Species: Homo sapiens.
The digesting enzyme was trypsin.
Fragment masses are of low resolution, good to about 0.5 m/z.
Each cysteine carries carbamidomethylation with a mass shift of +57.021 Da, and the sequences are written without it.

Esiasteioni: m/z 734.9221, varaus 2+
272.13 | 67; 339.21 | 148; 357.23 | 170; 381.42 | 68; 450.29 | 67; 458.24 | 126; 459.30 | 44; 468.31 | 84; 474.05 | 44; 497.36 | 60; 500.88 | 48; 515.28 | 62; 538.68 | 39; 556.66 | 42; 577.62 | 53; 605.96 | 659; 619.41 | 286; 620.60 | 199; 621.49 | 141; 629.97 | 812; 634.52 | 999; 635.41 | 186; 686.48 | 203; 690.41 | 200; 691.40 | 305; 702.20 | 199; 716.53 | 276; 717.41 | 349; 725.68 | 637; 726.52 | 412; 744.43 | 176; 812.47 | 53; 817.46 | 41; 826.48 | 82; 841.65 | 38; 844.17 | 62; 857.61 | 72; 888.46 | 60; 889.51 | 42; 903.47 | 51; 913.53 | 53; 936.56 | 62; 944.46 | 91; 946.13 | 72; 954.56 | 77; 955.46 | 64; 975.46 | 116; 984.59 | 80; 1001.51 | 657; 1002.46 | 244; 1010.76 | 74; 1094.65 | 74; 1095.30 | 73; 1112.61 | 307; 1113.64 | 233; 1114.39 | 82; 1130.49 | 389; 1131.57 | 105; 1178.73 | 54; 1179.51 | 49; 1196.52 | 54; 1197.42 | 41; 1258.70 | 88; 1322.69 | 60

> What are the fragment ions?
ion	m/z
y_3 +PLK	357.23
y_4 +T	458.24
y_5 +G	515.28
y_7 +TQ	744.43
y_8 +I	857.61
y_9 +S	944.46
y_10 +G	1001.51
y_11 +E	1130.49
y_12 +K	1258.70
y_12(2+)	629.97
y_13(2+) +L	686.48
b_3 +PLK	339.21
b_4 +E	468.31
b_8	826.48
b_9 +Q	954.56
b_11 +GT	1112.61
b_13 +PL	1322.69
y_10-17	984.59
b_4-18	450.29
b_9-18	936.56
b_11-18	1094.65
prec-18(2+)	725.68
y_4 isotope	459.30
y_10 isotope	1002.46
b_11 isotope	1113.64
y_11 isotope	1131.57

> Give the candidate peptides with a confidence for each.
PLKEGSITQGTPLK
Assignment confidence: 0.99

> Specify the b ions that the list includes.
b3, b4, b8, b9, b11 and b13.

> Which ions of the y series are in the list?
y3, y4, y5, y7, y8, y9, y10, y11, y12 and y13.